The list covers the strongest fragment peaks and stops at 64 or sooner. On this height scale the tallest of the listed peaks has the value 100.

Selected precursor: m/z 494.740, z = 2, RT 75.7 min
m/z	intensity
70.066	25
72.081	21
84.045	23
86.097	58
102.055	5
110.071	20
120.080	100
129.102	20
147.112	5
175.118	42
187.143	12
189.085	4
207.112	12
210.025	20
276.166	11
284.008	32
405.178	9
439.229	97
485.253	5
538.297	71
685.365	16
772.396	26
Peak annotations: 175.118 y1 +R; 276.166 y2 +T; 439.229 y3 +Y; 538.297 y4 +V; 685.365 y5 +F; 772.396 y6 +S; 102.055 a1; 189.085 a2; 72.081 imm. V; 84.045 imm. E-H2O; 120.080 imm. F
Best candidate: ESSFVYTR - possible; or DTSFVYTR - possible

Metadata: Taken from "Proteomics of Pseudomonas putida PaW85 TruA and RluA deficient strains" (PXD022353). The origin of the sample is Pseudomonas putida KT2440. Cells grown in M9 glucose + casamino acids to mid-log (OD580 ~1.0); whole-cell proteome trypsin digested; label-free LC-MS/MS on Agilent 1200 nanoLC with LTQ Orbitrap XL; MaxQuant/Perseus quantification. Experimental condition: strain: PaW85 (KT2440 isogenic); material: whole cells; genotype: rluA deletion; medium: M9 glucose + casamino acids; time: mid-log phase. The protein sample was treated with trypsin for digestion. Which instrument? LTQ Orbitrap XL.